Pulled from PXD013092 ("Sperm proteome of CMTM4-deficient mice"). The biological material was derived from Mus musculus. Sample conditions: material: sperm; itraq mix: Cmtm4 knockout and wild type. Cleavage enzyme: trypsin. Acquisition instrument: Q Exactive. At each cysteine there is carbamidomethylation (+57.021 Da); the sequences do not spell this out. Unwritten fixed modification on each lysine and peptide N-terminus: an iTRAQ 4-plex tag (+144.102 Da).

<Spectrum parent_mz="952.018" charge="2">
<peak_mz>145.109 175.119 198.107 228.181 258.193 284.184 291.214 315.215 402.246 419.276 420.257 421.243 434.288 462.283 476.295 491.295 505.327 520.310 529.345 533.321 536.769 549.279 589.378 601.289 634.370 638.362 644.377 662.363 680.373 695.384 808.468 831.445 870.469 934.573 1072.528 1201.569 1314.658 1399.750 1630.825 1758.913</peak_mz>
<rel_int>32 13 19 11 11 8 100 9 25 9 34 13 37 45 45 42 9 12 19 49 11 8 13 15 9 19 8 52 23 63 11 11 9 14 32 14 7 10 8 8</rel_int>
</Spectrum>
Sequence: RHVFGESDELIGQK [confident]
PTMs: only the fixed ones | Chemical formula: C78[13C]6H135N23[15N]2O25 | Calculated mass: 1902.0203 Da | Share of listed intensity explained: 42% | Bonds covered: 7 of 13 | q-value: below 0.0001 | Protein match: Triosephosphate isomerase (Tpi1, P17751) | Protein positions: 100-113 | Protein's organism: Mus musculus | Residues the ladder does not order: R1-E6, S7-D8
Ions assigned:
ion	m/z
whole tag	145.109
y1	291.214
y2-17	402.246
y2	419.276
b2-18	420.257
b2-17	421.243
y3	476.295
b3-17	520.310
b8^2	536.769
y4	589.378
b9^2	601.289
b6	870.469
b8	1072.528
b9	1201.569
b10	1314.658